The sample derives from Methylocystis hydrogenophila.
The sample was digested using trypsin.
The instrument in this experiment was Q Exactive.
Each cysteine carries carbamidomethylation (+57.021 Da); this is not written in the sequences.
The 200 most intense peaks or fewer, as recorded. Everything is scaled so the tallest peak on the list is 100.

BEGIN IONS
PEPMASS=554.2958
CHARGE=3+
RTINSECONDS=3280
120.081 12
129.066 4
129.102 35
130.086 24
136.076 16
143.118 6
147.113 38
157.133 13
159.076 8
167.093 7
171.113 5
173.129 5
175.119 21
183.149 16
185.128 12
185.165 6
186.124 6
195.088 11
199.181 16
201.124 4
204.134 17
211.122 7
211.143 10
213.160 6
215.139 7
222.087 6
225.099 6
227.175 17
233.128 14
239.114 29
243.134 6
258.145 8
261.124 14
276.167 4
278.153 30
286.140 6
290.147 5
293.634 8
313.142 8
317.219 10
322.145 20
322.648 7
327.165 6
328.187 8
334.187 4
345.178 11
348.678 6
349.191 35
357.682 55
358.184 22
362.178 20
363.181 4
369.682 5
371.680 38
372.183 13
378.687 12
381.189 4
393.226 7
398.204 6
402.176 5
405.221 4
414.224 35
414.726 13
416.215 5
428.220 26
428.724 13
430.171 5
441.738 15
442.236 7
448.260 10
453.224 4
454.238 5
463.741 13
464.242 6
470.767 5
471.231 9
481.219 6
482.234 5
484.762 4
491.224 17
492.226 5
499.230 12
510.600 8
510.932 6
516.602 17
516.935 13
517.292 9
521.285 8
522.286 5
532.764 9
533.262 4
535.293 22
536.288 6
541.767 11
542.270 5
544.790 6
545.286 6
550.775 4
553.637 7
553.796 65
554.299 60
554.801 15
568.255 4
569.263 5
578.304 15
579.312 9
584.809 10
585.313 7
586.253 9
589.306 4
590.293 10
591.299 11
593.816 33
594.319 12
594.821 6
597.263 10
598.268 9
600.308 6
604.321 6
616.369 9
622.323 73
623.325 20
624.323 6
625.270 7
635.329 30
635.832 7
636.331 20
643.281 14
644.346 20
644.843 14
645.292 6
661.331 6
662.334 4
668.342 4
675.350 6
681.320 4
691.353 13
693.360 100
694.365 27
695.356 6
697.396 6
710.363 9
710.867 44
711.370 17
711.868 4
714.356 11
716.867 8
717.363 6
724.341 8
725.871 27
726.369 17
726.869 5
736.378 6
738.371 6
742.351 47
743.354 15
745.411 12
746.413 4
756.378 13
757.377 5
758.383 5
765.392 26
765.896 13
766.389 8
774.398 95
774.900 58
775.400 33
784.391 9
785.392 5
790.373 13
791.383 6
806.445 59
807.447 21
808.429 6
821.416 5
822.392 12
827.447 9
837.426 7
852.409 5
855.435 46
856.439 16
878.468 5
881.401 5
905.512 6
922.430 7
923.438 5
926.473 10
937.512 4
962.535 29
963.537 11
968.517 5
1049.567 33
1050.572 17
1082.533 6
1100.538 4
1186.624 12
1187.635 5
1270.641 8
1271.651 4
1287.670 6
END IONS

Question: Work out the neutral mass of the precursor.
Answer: Mass (neutral) 1659.866 Da, computed as (m/z − 1.00728) × 3.

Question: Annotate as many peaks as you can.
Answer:
  147.113 y1 +K
  278.153 y2 +M
  349.191 y3 +A
  448.260 y4 +V
  535.293 y5 +S
  622.323 y6 +S
  693.360 y7 +A
  806.445 y8 +L
  905.512 y9 +V
  962.535 y10 +G
  1049.567 y11 +S
  1186.624 y12 +H
  593.816 y12++
  1287.670 y13 +T
  644.346 y13++
  725.871 y14++ +Y
  774.398 y15++ +P
  516.602 y15+++
  211.143 b2 +IP
  378.687 b7++
  855.435 b8 +V
  428.220 b8++
  968.517 b9 +L
  484.762 b9++
  129.102 y1-H2O
  130.086 y1-NH3
  261.124 y2-NH3
  675.350 y7-H2O
  584.809 y12-H2O++
  1270.641 y13-NH3
  635.329 y13-H2O++
  716.867 y14-H2O++
  765.392 y15-H2O++
  369.682 b7-H2O++
  837.426 b8-H2O
  183.149 a2
  827.447 a8
  554.299 precursor+++
  143.118 internal VA-CO
  157.133 internal LA-CO
  159.076 internal AS
  171.113 internal VA
  185.128 internal LA
  185.165 internal VL-CO
  213.160 internal VL
  225.099 internal HS
  239.114 internal TH
  258.145 internal SVA
  345.178 internal ASSV
  381.189 internal HSGV
  402.176 internal YTH
  499.230 internal PYTH
  643.281 internal PYTHSG
  136.076 Y immonium
  428.724 b8++ iso1
  516.935 y15+++ iso1
  585.313 y12-H2O++ iso1
  594.319 y12++ iso1
  594.821 y12++ iso2
  623.325 y6 iso1
  624.323 y6 iso2
  635.832 y13-H2O++ iso1
  644.843 y13++ iso1
  694.365 y7 iso1
  717.363 y14-H2O++ iso1
  726.369 y14++ iso1
  726.869 y14++ iso2
  765.896 y15-H2O++ iso1
  774.900 y15++ iso1
  775.400 y15++ iso2
  807.447 y8 iso1
  856.439 b8 iso1
  963.537 y10 iso1
  1050.572 y11 iso1
  1187.635 y12 iso1
  1271.651 y13-NH3 iso1

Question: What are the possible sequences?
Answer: IPYTHSGVLASSVAMK, 99%